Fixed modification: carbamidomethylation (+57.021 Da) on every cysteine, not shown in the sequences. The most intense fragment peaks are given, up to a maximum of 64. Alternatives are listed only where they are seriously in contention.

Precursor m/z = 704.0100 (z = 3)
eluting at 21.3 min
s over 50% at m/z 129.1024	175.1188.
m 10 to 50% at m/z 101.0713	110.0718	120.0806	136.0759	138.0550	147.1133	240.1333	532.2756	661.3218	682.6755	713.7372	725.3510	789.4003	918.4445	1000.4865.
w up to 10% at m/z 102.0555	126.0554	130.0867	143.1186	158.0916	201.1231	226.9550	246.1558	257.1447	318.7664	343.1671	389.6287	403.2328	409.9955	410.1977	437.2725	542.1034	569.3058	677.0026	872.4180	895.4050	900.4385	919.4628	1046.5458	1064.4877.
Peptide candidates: {"VERM[Oxidation]EQFQKEKEELDR": "90%"}
Modifications: oxidation on M4; Molecular formula: C88H144N26O32S; Protein match: Hsp90 co-chaperone Cdc37 (CDC37, Q16543); Protein positions: 37-52; Observed mass: 2109.008 Da; Order taken from the database: V1-Q8, L14-D15
Fragment matches: immonium Q (101.0713), immonium E (102.0555), immonium F (120.0806), y1-NH3 (158.0916), y1 (175.1188), a2 (201.1231), y3 (403.2328), y4 (532.2756), y5 (661.3218), precursor-CH4SO+++ (682.6755), b11++ (725.3510), y6 (789.4003), y7-H2O (900.4385), y7 (918.4445), b8-CH4SO (1000.4865), y8 (1046.5458), b8 (1064.4877)

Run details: The specimen is from Homo sapiens. Conditions of this sample: material: peripheral blood mononuclear cells; treatment: untreated control; extract: cytoplasmic proteins; method: LC-MS/MS, Q Exactive. The peptides result from digestion with trypsin. Fragmentation | HCD.